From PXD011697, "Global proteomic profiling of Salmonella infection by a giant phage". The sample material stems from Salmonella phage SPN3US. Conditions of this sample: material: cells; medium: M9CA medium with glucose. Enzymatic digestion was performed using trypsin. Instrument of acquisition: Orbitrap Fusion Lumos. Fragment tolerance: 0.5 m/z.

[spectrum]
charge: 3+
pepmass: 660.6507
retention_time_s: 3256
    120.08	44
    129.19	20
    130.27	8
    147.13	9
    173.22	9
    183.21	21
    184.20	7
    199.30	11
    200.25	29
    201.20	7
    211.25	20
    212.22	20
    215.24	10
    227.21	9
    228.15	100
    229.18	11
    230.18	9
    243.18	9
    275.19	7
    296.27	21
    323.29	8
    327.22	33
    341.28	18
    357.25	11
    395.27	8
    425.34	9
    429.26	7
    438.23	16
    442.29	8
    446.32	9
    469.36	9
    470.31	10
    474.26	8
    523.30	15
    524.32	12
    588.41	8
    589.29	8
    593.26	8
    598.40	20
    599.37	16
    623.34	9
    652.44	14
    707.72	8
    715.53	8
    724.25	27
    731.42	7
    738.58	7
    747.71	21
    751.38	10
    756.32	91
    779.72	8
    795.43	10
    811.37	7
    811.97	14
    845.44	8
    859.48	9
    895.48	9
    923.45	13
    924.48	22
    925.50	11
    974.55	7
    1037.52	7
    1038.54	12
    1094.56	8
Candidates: no reliable match
Precursor neutral mass: 1978.930 Da